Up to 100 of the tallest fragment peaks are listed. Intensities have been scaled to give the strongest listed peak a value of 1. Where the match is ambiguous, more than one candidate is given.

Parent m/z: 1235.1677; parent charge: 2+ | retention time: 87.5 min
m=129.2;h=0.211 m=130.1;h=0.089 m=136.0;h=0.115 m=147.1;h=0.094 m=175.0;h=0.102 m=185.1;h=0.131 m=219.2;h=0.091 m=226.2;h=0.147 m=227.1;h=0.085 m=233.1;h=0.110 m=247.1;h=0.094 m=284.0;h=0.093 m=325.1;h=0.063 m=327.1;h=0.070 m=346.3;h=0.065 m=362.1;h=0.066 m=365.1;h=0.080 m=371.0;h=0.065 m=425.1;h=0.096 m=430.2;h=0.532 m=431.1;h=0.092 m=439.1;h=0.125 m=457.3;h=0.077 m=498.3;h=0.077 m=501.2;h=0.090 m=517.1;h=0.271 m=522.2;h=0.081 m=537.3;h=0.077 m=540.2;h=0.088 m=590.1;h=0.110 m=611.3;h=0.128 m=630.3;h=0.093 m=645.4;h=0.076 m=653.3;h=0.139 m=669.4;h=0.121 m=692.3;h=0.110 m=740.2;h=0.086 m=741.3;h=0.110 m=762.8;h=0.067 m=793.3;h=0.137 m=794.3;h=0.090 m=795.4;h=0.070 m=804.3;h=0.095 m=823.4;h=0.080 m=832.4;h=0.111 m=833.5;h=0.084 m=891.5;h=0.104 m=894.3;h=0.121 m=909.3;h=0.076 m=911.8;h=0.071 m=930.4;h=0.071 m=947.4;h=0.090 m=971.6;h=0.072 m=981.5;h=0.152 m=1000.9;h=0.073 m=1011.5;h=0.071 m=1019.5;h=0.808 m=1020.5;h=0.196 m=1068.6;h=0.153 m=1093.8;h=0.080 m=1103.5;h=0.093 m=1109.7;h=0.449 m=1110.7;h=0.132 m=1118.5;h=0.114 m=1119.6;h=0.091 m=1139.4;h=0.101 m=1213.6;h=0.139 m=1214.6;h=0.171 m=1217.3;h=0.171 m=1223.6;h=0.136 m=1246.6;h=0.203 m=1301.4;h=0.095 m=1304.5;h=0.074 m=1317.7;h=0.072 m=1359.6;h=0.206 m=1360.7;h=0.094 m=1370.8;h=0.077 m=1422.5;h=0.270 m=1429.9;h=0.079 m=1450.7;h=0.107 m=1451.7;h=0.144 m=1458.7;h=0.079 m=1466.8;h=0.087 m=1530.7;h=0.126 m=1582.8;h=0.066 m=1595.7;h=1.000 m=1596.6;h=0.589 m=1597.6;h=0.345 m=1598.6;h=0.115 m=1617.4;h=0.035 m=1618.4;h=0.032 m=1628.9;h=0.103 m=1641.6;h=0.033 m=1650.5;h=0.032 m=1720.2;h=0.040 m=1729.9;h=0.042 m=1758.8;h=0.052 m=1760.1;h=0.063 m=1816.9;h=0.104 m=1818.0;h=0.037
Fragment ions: {"y1": 147.1, "y4": 430.2, "y5": 517.1, "y6": 630.3, "y7": 793.3, "y9": 1019.5, "y10": 1118.5, "y11": 1246.6, "y12": 1359.6, "y13": 1458.7, "y15": 1628.9, "y16": 1729.9, "y17": 1816.9, "b4": 439.1, "b5": 540.2, "b6": 653.3, "b10": 1011.5, "b12": 1223.6, "b14": 1450.7, "b5-H2O": 522.2, "b8-H2O": 823.4, "imm Y": 136.0, "y4 isotope": 431.1, "y7 isotope": 794.3, "y9 isotope": 1020.5, "y10 isotope": 1119.6, "y12 isotope": 1360.7, "y17 isotope": 1818.0}
Possible identities: {"[Formyl]-NKPATLSTGLVIQVPEYLSPGEK": "35%", "NK[Formyl]PATLSTGLVIQVPEYLSPGEK": "15%", "NKPAT[Formyl]LSTGLVIQVPEYLSPGEK": "10%"}
These differ only in where the modification sits.
Neutral mass: 2468.321 Da

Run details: Digestion was done with trypsin. Mass spectrometer Orbitrap Fusion, fragmentation HCD. The fragment scans are low resolution (about ±0.5 m/z).